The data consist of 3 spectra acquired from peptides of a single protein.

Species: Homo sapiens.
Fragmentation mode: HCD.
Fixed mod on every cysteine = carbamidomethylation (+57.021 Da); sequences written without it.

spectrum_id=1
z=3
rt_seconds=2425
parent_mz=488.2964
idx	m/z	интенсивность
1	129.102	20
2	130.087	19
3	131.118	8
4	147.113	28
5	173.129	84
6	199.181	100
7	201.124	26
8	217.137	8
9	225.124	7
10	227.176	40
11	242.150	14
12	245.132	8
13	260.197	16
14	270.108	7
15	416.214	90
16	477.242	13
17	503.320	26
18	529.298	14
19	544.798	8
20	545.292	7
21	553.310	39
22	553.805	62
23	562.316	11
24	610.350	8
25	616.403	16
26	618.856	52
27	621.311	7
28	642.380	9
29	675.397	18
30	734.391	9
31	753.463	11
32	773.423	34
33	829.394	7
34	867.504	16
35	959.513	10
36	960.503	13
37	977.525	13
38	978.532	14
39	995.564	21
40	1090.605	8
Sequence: LLIQQNHIGSVIK, 99%
Matched peaks:
129.102,y1-H2O
130.087,y1-NH3
147.113,y1
199.181,a2
227.176,b2
242.150,internal-IQ
260.197,y2
503.320,y5
553.310,y10-H2O++
553.805,y10-NH3++
562.316,y10++
610.350,y11-NH3++
616.403,y6
618.856,y11++
675.397,y12++
753.463,y7
867.504,y8
978.532,y9-NH3
995.564,y9
Likely also present: TVMLIPGDK, 2+, precursor 487.27. Ions: b2 201.124, y4 416.214, y5 529.298, y6 642.380, y7 773.423

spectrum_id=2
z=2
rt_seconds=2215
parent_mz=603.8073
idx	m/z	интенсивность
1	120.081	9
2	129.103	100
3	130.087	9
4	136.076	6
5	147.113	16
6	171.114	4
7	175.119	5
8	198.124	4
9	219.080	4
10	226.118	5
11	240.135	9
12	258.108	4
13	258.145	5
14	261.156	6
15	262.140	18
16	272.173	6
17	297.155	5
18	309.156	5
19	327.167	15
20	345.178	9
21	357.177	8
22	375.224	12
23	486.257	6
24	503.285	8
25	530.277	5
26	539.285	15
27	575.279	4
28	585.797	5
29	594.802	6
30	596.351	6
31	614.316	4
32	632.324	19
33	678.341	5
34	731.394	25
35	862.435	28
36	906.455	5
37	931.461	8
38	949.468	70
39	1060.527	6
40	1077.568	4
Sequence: EKSMVEQLDK, 99%
Matched peaks:
129.103,y1-H2O
130.087,y1-NH3
147.113,y1
219.080,internal-SM
240.135,b2-H2O
258.108,internal-EQ
258.145,b2
262.140,y2
327.167,b3-H2O
345.178,b3
357.177,internal-VEQ
375.224,y3
486.257,y4-NH3
503.285,y4
530.277,y9-H2O++
539.285,y9++
594.802,precursor-H2O++
614.316,y5-H2O
632.324,y5
731.394,y6
862.435,y7
931.461,y8-H2O
949.468,y8
1060.527,y9-NH3
1077.568,y9

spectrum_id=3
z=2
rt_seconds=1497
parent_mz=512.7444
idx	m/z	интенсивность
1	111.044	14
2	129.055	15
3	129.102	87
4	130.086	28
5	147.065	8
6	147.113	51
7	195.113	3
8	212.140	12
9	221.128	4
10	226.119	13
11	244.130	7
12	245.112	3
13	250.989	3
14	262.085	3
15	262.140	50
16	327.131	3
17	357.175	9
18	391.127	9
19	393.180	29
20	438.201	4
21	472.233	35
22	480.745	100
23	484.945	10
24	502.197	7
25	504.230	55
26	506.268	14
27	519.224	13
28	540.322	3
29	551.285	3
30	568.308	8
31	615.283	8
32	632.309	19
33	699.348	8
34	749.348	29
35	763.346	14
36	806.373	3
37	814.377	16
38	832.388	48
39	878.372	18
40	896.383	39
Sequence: KM[Oxidation]NEIMDK, 99%
Matched peaks:
129.102,y1-H2O
130.086,y1-NH3
147.113,y1
212.140,b2-CH4SO
244.130,y2-H2O
245.112,y2-NH3
262.085,internal-M[Oxidation]N
262.140,y2
357.175,internal-NEI
391.127,internal-M[Oxidation]NE
393.180,y3
480.745,precursor-CH4SO++
502.197,b4-NH3
504.230,precursor-NH3++
506.268,y4
519.224,b4
568.308,b5-CH4SO
615.283,b5-NH3
632.309,b5
699.348,b6-CH4SO
749.348,y6
763.346,b6
814.377,b7-CH4SO
832.388,y7-CH4SO
878.372,b7
896.383,y7

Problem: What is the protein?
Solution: BRCA2 and CDKN1A-interacting protein (BCCIP, Q9P287).

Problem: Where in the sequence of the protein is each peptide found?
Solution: LLIQQNHIGSVIK (95-107), EKSMVEQLDK (158-167), KMNEIMDK (300-307).

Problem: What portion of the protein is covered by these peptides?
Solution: 31 of 314 residues covered (10%).